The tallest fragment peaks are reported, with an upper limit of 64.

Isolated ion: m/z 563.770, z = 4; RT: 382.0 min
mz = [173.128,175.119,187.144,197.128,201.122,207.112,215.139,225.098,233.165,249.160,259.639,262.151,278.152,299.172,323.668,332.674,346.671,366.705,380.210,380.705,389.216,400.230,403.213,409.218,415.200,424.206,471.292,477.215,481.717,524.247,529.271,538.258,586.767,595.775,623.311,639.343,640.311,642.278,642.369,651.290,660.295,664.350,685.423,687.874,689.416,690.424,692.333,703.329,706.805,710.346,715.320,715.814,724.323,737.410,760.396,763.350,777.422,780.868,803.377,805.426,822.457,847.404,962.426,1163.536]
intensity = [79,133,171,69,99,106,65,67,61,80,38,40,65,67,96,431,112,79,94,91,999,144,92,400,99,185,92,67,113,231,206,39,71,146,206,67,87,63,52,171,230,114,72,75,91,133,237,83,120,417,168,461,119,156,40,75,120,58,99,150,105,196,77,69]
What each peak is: y12-NH3++ (715.814); y6 (710.346); y3 (409.218); b5 (692.333); y4 (524.247); y11++ (660.295); b4 (529.271); y5 (623.311); y7 (847.404); y7++ (424.206); y11-H2O++ (651.290); y12-H2O++ (715.320); b6 (805.426); y10++ (595.775); b3 (400.230); y1 (175.119); a6 (777.422); y12++ (724.323); y8++ (481.717); b5++ (346.671); y7-H2O++ (415.200); b6++ (403.213); b11++ (703.329); y8 (962.426); b12-NH3++ (763.350); y10-H2O++ (586.767); internal HS (225.098); y13++ (780.868); y2 (262.151); y9++ (538.258)
Matches:
* RKDEYLQEDLDHSVDFSR (prob. 99%)
Modifications: none
Formula: C96H146N28O35
Monoisotopic mass: 2251.0505 Da
Backbone bonds with an ion: 15 of 17
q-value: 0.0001
Protein: VPS10 domain-containing protein (TRIADDRAFT_58583, B3S339)
Location: 794-811

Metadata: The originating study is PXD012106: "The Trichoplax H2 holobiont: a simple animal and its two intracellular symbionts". This one is from Trichoplax sp. H2. Sample details: material: whole animals. The digestion used trypsin. These are HCD spectra acquired on Q Exactive.